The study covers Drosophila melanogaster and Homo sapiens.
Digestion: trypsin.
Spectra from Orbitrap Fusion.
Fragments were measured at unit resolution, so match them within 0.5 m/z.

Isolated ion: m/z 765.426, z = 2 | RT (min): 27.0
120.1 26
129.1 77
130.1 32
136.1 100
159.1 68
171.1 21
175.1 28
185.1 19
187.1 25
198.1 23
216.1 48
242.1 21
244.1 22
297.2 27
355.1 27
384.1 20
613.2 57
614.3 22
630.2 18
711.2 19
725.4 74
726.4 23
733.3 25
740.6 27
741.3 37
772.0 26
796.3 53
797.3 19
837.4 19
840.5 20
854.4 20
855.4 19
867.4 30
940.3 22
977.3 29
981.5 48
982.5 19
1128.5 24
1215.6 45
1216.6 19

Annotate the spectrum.
175.1: y1, 725.4: y7, 796.3: y8, 867.4: y9, 981.5: y10, 1128.5: y11, 1215.6: y12, 216.1: b2, 198.1: b2-H2O, 297.2: b3-H2O, 384.1: b4-H2O, 120.1: immonium F, 726.4: y7 iso1, 797.3: y8 iso1, 982.5: y10 iso1, 1216.6: y12 iso1

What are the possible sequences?
NTVSFNAAPIVGLAR, probability 99%

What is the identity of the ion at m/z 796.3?
The ion at m/z 796.3 is y8, corresponding to the last 8 residues (APIVGLAR), charge 1+.

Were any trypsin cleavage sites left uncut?
No site was missed.

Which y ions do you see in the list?
y1, y7, y8, y9, y10, y11 and y12.